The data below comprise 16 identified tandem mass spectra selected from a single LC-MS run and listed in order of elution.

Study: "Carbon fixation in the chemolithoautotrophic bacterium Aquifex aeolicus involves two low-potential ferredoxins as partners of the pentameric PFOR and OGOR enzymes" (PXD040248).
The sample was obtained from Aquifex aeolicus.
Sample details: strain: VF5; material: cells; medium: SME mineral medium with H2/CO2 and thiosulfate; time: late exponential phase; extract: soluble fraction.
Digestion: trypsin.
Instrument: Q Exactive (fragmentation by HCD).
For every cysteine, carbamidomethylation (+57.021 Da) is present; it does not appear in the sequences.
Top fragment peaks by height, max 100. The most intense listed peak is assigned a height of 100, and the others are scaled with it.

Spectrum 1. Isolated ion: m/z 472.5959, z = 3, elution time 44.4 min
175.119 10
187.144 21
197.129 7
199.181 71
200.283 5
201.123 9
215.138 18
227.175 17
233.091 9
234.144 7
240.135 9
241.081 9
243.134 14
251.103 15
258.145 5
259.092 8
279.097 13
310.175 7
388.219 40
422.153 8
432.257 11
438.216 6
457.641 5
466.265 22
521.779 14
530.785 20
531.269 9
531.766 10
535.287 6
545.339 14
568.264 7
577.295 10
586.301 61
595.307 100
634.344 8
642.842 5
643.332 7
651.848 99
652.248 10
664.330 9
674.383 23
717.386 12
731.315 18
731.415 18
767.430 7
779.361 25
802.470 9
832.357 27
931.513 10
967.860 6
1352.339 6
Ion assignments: y_3 (432.257), y_4 (545.339), y_5 (674.383), y_6 (802.470), y_7 (931.513), y_7^2+ (466.265), y_8^2+ (530.785), y_9^2+ (595.307), y_10^2+ (651.848), b_2 (227.175), y_2-H2O (258.145), y_8-H2O^2+ (521.779), y_9-H2O^2+ (586.301), y_10-H2O^2+ (642.842), y_10-NH3^2+ (643.332), a_2 (199.181), internal-LE-CO (215.138), internal-EE-H2O (241.081), internal-LE (243.134), internal-EE (259.092)
Likeliest peptide: LLEEEKELREK 99%
Chemical formula: C61H106N16O22
Theoretical neutral mass: 1414.7668 Da
Matched intensity: 60%
Cleavages seen: 8 of 10
Probable co-eluting peptide: YDEFPGSK, charge 2, m/z 471.71; its peaks: y_2 (234.144), b_2 (279.097), y_4 (388.219), y_5 (535.287), y_6 (664.330), y_7 (779.361)

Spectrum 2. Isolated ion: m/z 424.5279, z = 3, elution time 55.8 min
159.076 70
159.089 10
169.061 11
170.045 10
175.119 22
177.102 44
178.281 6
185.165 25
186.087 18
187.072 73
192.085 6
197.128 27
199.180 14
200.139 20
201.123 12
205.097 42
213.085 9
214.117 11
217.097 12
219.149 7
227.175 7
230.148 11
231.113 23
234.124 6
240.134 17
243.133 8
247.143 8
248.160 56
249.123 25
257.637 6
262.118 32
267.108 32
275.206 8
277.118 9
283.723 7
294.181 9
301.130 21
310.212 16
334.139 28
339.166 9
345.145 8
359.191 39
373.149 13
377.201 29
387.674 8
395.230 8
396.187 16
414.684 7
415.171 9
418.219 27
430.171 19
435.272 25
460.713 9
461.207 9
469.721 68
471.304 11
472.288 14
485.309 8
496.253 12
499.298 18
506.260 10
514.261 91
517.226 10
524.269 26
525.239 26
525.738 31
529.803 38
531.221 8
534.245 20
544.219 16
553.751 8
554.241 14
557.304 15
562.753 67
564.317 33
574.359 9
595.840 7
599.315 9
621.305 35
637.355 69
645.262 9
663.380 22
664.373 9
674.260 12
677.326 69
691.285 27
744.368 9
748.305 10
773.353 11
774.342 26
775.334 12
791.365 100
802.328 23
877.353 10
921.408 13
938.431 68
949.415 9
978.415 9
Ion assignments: y_2 (248.160), y_3 (377.201), y_4 (514.261), y_4^2+ (257.637), y_5 (677.326), y_5^2+ (339.166), y_6 (791.365), y_6^2+ (396.187), y_7 (938.431), y_7^2+ (469.721), y_8^2+ (534.245), y_9^2+ (562.753), b_2 (205.097), b_3 (334.139), y_2-H2O (230.148), y_3-H2O (359.191), y_4-H2O (496.253), y_4-NH3^2+ (249.123), y_6-H2O (773.353), y_6-NH3 (774.342), y_6-NH3^2+ (387.674), y_7-NH3 (921.408), y_7-H2O^2+ (460.713), y_7-NH3^2+ (461.207), y_8-H2O^2+ (525.239), y_9-H2O^2+ (553.751), b_7-H2O (877.353), a_2 (177.102), internal-GE-CO (159.076), internal-GE-H2O (169.061), internal-GE (187.072), internal-FN-CO (234.124), internal-FN (262.118), internal-HE (267.108), internal-EF (277.118), internal-YH (301.130), internal-NYH (415.171), internal-YHE (430.171), internal-YHET (531.221), y_8-H2O^2+ isotope (525.738)
Likeliest peptide: FGEFNYHETK 99%
Chemical formula: C59H78N14O18
Theoretical neutral mass: 1270.5619 Da
Matched intensity: 58%
Cleavages seen: 8 of 9

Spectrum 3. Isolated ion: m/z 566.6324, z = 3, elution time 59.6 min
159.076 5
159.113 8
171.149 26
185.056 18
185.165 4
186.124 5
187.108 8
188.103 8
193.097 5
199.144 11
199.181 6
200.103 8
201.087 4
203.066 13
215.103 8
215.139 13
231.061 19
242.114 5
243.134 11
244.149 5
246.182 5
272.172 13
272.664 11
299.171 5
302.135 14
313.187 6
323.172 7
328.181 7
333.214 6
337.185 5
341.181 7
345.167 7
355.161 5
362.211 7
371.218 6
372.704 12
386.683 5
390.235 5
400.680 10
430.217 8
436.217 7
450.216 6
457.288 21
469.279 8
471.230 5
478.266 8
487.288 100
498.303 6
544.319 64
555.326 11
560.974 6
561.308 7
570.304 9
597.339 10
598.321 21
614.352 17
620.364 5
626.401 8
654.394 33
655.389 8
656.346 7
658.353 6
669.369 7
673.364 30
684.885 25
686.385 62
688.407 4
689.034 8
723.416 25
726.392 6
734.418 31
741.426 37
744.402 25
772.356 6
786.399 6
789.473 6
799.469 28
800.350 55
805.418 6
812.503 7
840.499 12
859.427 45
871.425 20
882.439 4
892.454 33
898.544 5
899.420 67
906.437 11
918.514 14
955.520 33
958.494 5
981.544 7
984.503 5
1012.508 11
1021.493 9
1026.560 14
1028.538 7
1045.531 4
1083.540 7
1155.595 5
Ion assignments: y_2 (246.182), y_3 (333.214), y_4 (390.235), y_5 (487.288), y_5^2+ (244.149), y_7 (686.385), y_8 (799.469), y_9 (898.544), y_12^2+ (620.364), y_13^2+ (684.885), y_14^2+ (734.418), b_2 (231.061), b_7 (800.350), b_7^2+ (400.680), b_8 (899.420), b_8^2+ (450.216), b_9 (1012.508), b_10 (1083.540), y_4-NH3^2+ (187.108), y_5-H2O (469.279), y_6-H2O (597.339), y_6-NH3 (598.321), y_6-H2O^2+ (299.171), a_2 (203.066), a_3 (302.135), a_7 (772.356), a_8 (871.425), internal-PGS (242.114), internal-LAQ (313.187), internal-PGSV (341.181), internal-ERGQ (471.230)
Likeliest peptide: DDVERGQVLAQPGSVK 99%
Chemical formula: C71H120N22O26
Theoretical neutral mass: 1696.8744 Da
Matched intensity: 41%
Cleavages seen: 11 of 15
Probable co-eluting peptide: VRIEGVSVDAESGKPR, charge 3, m/z 566.98; its peaks: y_2 (272.172), y_4 (457.288), b_4 (498.303), y_5 (544.319), b_5 (555.326), b_6 (654.394), y_6 (673.364), b_7 (741.426), y_7 (744.402), b_8 (840.499), y_8 (859.427), b_9 (955.520), y_9 (958.494), b_10 (1026.560), y_10 (1045.531), b_11 (1155.595)

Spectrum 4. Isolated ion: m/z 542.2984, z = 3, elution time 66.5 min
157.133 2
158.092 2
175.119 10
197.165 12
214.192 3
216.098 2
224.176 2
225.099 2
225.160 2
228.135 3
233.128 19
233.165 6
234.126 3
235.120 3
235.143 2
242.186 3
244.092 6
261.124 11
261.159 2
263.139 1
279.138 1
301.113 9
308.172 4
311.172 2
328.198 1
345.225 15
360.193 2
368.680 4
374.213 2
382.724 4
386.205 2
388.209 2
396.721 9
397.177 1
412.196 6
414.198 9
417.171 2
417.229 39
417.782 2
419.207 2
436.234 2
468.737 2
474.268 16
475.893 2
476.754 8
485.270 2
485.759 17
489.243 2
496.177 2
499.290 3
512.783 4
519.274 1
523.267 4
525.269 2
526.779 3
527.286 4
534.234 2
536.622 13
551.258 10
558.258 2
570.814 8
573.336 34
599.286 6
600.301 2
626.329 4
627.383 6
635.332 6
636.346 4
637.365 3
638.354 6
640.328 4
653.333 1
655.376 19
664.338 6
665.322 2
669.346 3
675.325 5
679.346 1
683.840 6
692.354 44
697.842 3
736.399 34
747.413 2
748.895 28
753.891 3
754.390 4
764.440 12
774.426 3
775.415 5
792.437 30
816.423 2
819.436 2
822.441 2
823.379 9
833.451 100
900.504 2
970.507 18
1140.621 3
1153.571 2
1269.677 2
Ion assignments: y_1 (175.119), y_3 (345.225), y_4 (474.268), y_5 (573.336), y_6 (736.399), y_7 (833.451), y_7^2+ (417.229), y_8 (970.507), y_8^2+ (485.759), y_10 (1140.621), y_10^2+ (570.814), y_11^2+ (635.332), y_12^2+ (692.354), y_13^2+ (748.895), b_2 (242.186), b_4 (485.270), b_6 (655.376), b_7 (792.437), b_7^2+ (396.721), b_9^2+ (526.779), b_12^2+ (669.346), y_1-NH3 (158.092), y_6-NH3^2+ (360.193), y_7-NH3 (816.423), y_8-H2O^2+ (476.754), y_11-H2O^2+ (626.329), y_12-NH3^2+ (683.840), b_2-H2O (224.176), b_2-NH3 (225.160), b_5-NH3 (525.269), b_5-NH3^2+ (263.139), b_6-H2O (637.365), b_6-NH3 (638.354), b_7-H2O (774.426), b_7-NH3 (775.415), b_7-NH3^2+ (388.209), a_2 (214.192), a_6 (627.383), a_7 (764.440), precursor-NH3^3+ (536.622), internal-NE-CO (216.098), internal-IN (228.135), internal-PY-CO (233.128), internal-HP (235.120), internal-NE (244.092), internal-PY (261.124), internal-NEG (301.113), internal-GIH (308.172), internal-INEG (414.198)
Likeliest peptide: KINEGIHPYVEGIR 99%
Chemical formula: C73H117N21O21
Theoretical neutral mass: 1623.8733 Da
Matched intensity: 79%
Cleavages seen: 12 of 13

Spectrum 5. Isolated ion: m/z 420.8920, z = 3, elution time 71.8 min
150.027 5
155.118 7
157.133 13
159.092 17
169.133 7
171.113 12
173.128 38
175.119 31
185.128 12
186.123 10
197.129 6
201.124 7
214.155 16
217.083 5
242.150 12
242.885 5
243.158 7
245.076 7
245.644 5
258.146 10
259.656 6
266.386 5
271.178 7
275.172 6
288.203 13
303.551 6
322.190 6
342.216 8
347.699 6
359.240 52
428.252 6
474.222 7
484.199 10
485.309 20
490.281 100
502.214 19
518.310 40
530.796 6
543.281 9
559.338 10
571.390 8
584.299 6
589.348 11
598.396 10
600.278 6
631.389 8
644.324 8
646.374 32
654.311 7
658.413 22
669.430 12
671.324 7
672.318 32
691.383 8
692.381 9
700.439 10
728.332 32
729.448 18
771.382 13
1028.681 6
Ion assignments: y_1 (175.119), y_2 (288.203), y_3 (359.240), y_4 (490.281), y_4^2+ (245.644), y_5 (589.348), y_6 (646.374), b_2 (258.146), b_4 (502.214), b_6 (672.318), b_7 (771.382), y_2-NH3 (271.178), y_3-NH3 (342.216), b_4-H2O (484.199), b_6-H2O (654.311), a_4 (474.222), a_6 (644.324), internal-AL-CO (157.133), internal-IG (171.113), internal-AL (185.128), internal-ED-CO (217.083), internal-ED (245.076)
Likeliest peptide: KEDEIGVMALR 99%
Chemical formula: C53H93N15O18S
Theoretical neutral mass: 1259.6544 Da
Matched intensity: 49%
Cleavages seen: 8 of 10

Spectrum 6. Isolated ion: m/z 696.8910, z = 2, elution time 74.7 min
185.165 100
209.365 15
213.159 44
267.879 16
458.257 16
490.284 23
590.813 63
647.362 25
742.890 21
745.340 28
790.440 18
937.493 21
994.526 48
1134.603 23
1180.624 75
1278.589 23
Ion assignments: y_4 (490.284), y_7 (790.440), y_8 (937.493), y_9 (994.526), y_11 (1180.624), y_11^2+ (590.813), y_12^2+ (647.362), b_2 (213.159), a_2 (185.165)
Likeliest peptide: VISVGFKGDETLK 99%
Chemical formula: C63H105N15O20
Theoretical neutral mass: 1391.7660 Da
Matched intensity: 75%
Cleavages seen: 6 of 12

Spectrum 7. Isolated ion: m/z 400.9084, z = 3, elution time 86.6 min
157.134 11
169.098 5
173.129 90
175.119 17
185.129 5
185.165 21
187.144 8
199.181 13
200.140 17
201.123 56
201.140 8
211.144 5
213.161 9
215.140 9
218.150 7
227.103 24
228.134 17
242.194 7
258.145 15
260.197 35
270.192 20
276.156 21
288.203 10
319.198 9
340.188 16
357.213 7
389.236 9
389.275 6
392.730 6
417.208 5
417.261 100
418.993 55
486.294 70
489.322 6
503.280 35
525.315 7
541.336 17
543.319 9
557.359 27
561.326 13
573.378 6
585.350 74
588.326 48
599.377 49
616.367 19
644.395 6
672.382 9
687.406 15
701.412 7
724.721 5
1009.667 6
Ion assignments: y_2 (276.156), y_3 (389.236), y_4 (503.280), y_5 (616.367), y_6 (687.406), y_7^2+ (392.730), b_2 (270.192), b_3 (417.261), b_5 (585.350), y_2-H2O (258.145), a_2 (242.194)
Likeliest peptide: RIFPAINIEK 99%
Chemical formula: C56H93N15O14
Theoretical neutral mass: 1199.7026 Da
Matched intensity: 30%
Cleavages seen: 7 of 9

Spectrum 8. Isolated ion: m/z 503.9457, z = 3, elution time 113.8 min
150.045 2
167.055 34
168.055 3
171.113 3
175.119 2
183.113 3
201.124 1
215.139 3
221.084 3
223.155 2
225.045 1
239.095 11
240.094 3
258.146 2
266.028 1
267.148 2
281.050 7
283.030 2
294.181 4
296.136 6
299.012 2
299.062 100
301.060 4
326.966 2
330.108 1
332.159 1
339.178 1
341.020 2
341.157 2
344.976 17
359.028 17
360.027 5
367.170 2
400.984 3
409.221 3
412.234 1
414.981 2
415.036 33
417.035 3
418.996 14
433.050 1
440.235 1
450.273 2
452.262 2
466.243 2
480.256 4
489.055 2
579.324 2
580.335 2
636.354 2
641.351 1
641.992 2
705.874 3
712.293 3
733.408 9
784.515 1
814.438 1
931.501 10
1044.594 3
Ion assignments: y_2 (294.181), y_4 (450.273), y_5 (636.354), y_6 (733.408), y_8 (931.501), y_9 (1044.594), y_13^2+ (705.874), b_2 (171.113), b_3 (258.146), b_5 (466.243), b_6 (579.324), y_7-NH3^2+ (409.221)
Likeliest peptide: VASAHLPTPWGVFK 90%
Chemical formula: C73H108N18O17
Theoretical neutral mass: 1508.8140 Da
Matched intensity: 13%
Cleavages seen: 9 of 13

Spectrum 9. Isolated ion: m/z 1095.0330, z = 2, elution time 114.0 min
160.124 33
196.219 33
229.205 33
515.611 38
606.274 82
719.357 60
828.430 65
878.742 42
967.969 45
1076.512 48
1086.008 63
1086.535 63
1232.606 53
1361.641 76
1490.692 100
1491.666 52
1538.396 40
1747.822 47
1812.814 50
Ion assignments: y_5 (606.274), y_6 (719.357), y_9 (1076.512), y_11 (1232.606), y_12 (1361.641), y_13 (1490.692), y_15 (1747.822), b_7 (828.430), precursor-NH3^2+ (1086.535)
Likeliest peptide: VGVWEKEEGVEEVLSNEEK 90%
Chemical formula: C95H149N23O36
Theoretical neutral mass: 2188.0536 Da
Matched intensity: 58%
Cleavages seen: 7 of 18

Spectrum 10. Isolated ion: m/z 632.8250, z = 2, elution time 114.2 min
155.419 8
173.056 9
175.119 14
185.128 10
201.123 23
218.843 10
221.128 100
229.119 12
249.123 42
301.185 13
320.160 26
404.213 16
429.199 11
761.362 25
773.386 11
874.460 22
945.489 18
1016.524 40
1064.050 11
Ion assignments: y_4 (404.213), y_7 (761.362), y_9 (945.489), y_10 (1016.524), b_2 (249.123), b_3 (320.160), a_2 (221.128), internal-AI (185.128), internal-DI-CO (201.123), internal-DI (229.119), internal-AIED (429.199)
Likeliest peptide: TFAAIEDIAEGK 90%
Chemical formula: C56H89N13O20
Theoretical neutral mass: 1263.6347 Da
Matched intensity: 76%
Cleavages seen: 4 of 11

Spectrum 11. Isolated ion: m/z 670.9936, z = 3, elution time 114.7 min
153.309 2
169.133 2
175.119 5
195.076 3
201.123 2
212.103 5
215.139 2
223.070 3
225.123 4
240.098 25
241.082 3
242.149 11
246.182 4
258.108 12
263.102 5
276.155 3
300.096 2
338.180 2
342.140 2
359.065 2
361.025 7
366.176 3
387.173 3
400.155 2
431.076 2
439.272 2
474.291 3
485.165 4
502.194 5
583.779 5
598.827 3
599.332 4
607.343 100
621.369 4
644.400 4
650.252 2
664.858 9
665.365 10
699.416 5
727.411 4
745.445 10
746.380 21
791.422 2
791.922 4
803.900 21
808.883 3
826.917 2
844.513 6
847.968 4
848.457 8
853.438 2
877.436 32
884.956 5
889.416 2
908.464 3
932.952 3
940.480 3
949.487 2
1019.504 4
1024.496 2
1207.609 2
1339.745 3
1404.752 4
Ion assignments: y_1 (175.119), y_7 (699.416), y_11^2+ (607.343), y_12^2+ (664.858), y_13^2+ (746.380), y_14^2+ (803.900), y_15^2+ (877.436), b_2 (258.108), y_11-NH3^2+ (598.827), y_16-NH3^2+ (932.952), b_2-H2O (240.098), b_2-NH3 (241.082), b_4-H2O (502.194), internal-SL (201.123), internal-PN (212.103), internal-LAG (242.149), internal-FD (263.102), y_11-NH3^2+ isotope (599.332), y_12^2+ isotope (665.365)
Likeliest peptide: EQFDYDPNFRPVSLAGR 90%
Chemical formula: C90H131N25O28
Theoretical neutral mass: 2009.9595 Da
Matched intensity: 66%
Cleavages seen: 7 of 16

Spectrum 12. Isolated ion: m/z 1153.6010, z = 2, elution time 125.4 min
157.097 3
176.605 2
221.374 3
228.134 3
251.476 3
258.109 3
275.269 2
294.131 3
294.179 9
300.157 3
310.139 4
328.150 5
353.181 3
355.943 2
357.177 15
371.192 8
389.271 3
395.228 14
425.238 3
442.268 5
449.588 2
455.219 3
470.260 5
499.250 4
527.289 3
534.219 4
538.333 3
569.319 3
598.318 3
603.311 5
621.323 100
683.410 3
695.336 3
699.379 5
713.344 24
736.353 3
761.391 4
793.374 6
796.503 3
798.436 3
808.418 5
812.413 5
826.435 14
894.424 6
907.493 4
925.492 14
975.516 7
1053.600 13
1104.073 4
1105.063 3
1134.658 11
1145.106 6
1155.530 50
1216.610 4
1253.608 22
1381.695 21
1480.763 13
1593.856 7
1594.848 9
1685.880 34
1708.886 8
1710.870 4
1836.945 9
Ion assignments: y_2 (294.179), y_3 (395.228), y_5 (621.323), y_6 (736.353), y_7 (793.374), y_8 (894.424), y_11 (1253.608), y_12 (1381.695), y_13 (1480.763), y_14 (1593.856), y_15 (1708.886), y_17 (1836.945), y_18^2+ (975.516), y_21^2+ (1104.073), b_2 (157.097), b_3 (228.134), b_4 (357.177), b_5 (470.260), b_6 (527.289), b_7 (598.318), b_8 (713.344), b_9 (826.435), b_10 (925.492), b_11 (1053.600), b_17 (1685.880), y_5-H2O (603.311), b_8-H2O (695.336), b_9-H2O (808.418), b_10-H2O (907.493), b_12-H2O (1134.658), a_5 (442.268), a_9 (798.436), precursor-NH3^2+ (1145.106), internal-GAE (258.109), internal-ELG (300.157), internal-PET-H2O (310.139), internal-PET (328.150), internal-GAEL (371.192), internal-PYTGD (534.219), y_14 isotope (1594.848)
Likeliest peptide: VGAELGADIVKVPYTGDPETFK 99%
Chemical formula: C105H164N24O34
Theoretical neutral mass: 2305.1842 Da
Matched intensity: 79%
Cleavages seen: 17 of 21

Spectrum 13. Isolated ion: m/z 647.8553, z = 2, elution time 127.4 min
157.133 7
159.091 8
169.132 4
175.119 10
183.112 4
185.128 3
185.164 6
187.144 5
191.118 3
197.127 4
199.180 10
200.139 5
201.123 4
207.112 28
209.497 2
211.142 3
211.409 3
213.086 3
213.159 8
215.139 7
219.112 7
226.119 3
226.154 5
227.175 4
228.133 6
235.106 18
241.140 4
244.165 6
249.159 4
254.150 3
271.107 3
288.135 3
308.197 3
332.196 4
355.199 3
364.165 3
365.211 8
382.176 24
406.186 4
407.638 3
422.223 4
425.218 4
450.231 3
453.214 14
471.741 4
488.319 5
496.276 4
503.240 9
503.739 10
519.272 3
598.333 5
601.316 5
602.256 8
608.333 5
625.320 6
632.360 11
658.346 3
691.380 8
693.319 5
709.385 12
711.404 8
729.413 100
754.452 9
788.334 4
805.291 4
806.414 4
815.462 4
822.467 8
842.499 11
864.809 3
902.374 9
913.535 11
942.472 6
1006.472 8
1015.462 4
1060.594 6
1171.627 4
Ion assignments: y_4 (422.223), y_6 (632.360), y_7 (729.413), y_7^2+ (365.211), y_8 (842.499), y_9 (913.535), y_10 (1060.594), b_2 (235.106), b_3 (382.176), b_4 (453.214), y_7-H2O (711.404), b_3-H2O (364.165), a_2 (207.112), a_4 (425.218), internal-AL-CO (157.133), internal-LS-H2O (183.112), internal-AL (185.128), internal-FA-CO (191.118), internal-LS (201.123), internal-LP (211.142), internal-FA (219.112), internal-LPP (308.197), internal-FAL (332.196), internal-PPLST (496.276)
Likeliest peptide: SFFALPPLSTSK 99%
Chemical formula: C62H95N13O17
Theoretical neutral mass: 1293.6969 Da
Matched intensity: 51%
Cleavages seen: 6 of 11

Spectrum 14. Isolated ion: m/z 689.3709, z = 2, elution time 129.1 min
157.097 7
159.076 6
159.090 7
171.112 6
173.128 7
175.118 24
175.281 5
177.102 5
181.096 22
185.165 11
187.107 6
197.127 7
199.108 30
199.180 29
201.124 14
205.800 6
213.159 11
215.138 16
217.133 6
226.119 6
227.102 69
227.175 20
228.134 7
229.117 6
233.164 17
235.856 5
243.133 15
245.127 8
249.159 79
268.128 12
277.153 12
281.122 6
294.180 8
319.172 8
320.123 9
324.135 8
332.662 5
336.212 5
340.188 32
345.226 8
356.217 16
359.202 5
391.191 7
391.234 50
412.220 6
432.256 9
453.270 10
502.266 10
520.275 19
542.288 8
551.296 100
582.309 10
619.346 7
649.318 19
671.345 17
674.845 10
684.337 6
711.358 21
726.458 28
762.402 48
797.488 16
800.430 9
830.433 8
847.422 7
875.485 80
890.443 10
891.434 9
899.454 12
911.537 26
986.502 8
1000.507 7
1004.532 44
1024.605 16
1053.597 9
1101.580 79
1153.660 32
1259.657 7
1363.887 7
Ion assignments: y_2 (294.180), y_3 (391.234), y_4 (520.275), y_5 (649.318), y_6 (762.402), y_7 (875.485), y_8 (1004.532), y_9 (1101.580), y_9^2+ (551.296), b_2 (277.153), y_4-H2O (502.266), y_9-H2O^2+ (542.288), a_2 (249.159), internal-PE-CO (199.108), internal-LL-CO (199.180), internal-EL-CO (215.138), internal-PF-CO (217.133), internal-PE (227.102), internal-LL (227.175), internal-EL (243.133), internal-PF (245.127), internal-PEL (340.188), internal-ELL (356.217), internal-PELL (453.270), internal-PELLE (582.309), internal-PELLEE (711.358)
Likeliest peptide: LYPELLEEPFK 99%
Chemical formula: C67H100N12O19
Theoretical neutral mass: 1376.7228 Da
Matched intensity: 61%
Cleavages seen: 8 of 10

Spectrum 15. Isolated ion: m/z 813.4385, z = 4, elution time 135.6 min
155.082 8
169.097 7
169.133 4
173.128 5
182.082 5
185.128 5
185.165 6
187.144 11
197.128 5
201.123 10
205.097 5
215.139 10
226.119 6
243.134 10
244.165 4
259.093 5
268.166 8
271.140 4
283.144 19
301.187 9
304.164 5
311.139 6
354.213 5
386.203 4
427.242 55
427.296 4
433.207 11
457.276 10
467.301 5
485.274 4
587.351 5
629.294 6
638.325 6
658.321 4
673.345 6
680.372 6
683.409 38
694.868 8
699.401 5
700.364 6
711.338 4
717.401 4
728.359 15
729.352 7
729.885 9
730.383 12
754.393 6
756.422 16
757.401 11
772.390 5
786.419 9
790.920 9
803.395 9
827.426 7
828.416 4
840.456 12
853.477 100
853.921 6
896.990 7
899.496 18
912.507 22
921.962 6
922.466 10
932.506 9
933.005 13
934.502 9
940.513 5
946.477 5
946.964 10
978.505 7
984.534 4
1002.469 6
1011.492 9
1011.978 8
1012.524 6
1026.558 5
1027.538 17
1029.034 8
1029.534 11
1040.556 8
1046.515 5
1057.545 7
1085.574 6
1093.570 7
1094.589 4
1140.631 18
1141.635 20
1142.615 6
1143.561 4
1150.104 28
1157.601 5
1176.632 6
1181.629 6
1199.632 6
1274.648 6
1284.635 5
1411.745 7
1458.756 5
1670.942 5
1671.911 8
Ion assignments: y_2 (244.165), y_3 (301.187), y_5 (457.276), y_7 (699.401), y_8 (756.422), y_9 (853.477), y_9^2+ (427.242), y_12 (1181.629), y_16^2+ (790.920), y_17^2+ (840.456), y_18^2+ (896.990), y_19^2+ (932.506), y_23^2+ (1176.632), b_2 (205.097), b_3 (304.164), b_4 (433.207), b_6 (658.321), b_7 (786.419), b_8 (899.496), b_11 (1274.648), b_13 (1458.756), b_13^2+ (729.885), b_21^2+ (1150.104), b_22^2+ (1199.632), b_10-H2O (1093.570), b_19-H2O^2+ (1026.558), internal-PGI (268.166), internal-PQK (354.213), internal-PQKI (467.301), b_13^2+ isotope (730.383), y_19^2+ isotope (933.005)
Likeliest peptide: FGVEPQKIPDYLALVGDKVDNVPGIEGVGPK 99%
Chemical formula: C149H236N36O45
Theoretical neutral mass: 3249.7285 Da
Matched intensity: 43%
Cleavages seen: 19 of 30

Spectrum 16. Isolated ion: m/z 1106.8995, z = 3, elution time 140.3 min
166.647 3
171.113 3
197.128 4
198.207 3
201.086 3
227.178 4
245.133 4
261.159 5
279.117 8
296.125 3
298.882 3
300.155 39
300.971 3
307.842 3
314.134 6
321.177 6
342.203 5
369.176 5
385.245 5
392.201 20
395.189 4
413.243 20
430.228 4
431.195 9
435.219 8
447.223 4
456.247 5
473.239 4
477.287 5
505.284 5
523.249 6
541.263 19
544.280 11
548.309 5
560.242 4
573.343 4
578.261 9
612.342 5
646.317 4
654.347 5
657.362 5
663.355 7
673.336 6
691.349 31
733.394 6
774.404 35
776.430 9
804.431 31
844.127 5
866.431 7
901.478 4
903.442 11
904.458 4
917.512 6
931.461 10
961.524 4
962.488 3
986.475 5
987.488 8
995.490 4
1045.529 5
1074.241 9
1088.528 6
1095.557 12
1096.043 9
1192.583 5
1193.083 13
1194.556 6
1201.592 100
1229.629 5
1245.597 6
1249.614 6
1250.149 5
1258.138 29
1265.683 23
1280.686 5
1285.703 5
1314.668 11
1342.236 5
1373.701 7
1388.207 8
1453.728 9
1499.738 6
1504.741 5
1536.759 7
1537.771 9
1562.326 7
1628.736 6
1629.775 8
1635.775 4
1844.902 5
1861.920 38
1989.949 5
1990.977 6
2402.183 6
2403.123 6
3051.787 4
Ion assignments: y_3 (321.177), y_4 (435.219), y_5 (548.309), y_7 (774.404), y_8 (903.442), y_11 (1245.597), y_12 (1373.701), y_13 (1536.759), y_16 (1861.920), y_16^2+ (931.461), y_17 (1989.949), y_17^2+ (995.490), y_19^2+ (1095.557), y_21 (2402.183), y_21^2+ (1201.592), y_22^2+ (1258.138), y_23^2+ (1314.668), y_24^2+ (1388.207), y_25^2+ (1453.728), b_3 (300.155), b_4 (413.243), b_5 (544.280), b_6 (691.349), b_7 (804.431), b_8 (917.512), b_26^2+ (1499.738), y_16-NH3 (1844.902), y_17-H2O^2+ (986.475), y_21-H2O^2+ (1192.583), y_21-NH3^2+ (1193.083), y_22-NH3^2+ (1249.614), b_6-H2O (673.336), a_4 (385.245), a_6 (663.355), internal-II (227.178), internal-IM (245.133), internal-FL (261.159), internal-MF (279.117), internal-PDT-H2O (296.125), internal-PDT (314.134), internal-DII (342.203), internal-IMF (392.201), internal-IIMF (505.284), internal-PDTVQ (541.263), y_13 isotope (1537.771)
Likeliest peptide: ADIIMFLIPDTVQPEVYKNEVEPELNSSK 99%
Chemical formula: C149H236N34O49S
Theoretical neutral mass: 3317.6741 Da
Matched intensity: 68%
Cleavages seen: 17 of 28